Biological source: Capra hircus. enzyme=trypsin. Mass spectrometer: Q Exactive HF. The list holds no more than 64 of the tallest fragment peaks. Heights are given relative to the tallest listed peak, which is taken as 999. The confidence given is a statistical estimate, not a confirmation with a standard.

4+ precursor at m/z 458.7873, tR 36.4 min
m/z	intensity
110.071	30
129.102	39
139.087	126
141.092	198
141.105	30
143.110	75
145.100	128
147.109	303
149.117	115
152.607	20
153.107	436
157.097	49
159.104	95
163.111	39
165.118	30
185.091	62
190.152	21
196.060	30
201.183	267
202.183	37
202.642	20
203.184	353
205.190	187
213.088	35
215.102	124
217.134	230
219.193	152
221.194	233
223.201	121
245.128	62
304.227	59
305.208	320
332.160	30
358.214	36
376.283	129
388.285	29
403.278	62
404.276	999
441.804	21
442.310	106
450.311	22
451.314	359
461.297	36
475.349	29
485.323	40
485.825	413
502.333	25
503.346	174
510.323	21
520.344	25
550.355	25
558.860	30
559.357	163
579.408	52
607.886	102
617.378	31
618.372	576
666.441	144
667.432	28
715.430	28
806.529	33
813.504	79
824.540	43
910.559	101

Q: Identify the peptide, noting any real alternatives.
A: (+304.21)-VVDPFSK(+304.21)K(+304.21)
Estimated probability: 99%

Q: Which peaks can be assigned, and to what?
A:
y1 451.31
y2++ 442.31
y3++ 485.83
y4++ 559.36
y5++ 607.89
b1 404.28
b2 503.35
b3 618.37
b4 715.43
y4-H2O++ 550.36
a1 376.28
a2 475.35
internal PFS 332.16
intact tag 305.21